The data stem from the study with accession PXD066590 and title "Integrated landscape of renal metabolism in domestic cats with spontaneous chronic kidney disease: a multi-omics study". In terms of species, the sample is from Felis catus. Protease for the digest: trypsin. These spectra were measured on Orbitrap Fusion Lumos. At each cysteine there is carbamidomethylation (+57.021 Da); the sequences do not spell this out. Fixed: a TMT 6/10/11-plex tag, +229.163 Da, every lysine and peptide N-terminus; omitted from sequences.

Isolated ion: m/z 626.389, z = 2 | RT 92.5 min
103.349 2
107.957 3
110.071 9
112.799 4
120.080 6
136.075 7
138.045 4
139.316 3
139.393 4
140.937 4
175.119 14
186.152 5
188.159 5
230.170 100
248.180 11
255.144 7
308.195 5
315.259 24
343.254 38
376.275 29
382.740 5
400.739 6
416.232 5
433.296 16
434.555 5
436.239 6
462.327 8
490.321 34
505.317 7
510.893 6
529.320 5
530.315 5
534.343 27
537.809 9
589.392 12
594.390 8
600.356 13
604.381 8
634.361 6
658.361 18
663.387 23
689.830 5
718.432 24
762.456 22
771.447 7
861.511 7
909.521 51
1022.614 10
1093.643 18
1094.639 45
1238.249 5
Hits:
- LFVETGK (99%)
Mods: only the fixed ones; Elemental formula: C53[13C]8H100N10[15N]2O15; Calculated mass: 1250.7640 Da; Matched intensity: 58%; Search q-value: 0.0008; From protein: Small ribosomal subunit protein mS23 (MRPS23, A0ABI7ZQP7); Taxon: Felis catus; Precursor neutral mass: 1250.763 Da; Residues the ladder does not order: none
Ion assignments: 120.080 -> Imm-F, 230.170 -> intact tag, 315.259 -> a1, 343.254 -> b1, 376.275 -> y1, 433.296 -> y2, 462.327 -> a2, 490.321 -> b2, 534.343 -> y3, 589.392 -> b3, 663.387 -> y4, 718.432 -> b4, 762.456 -> y5, 909.521 -> y6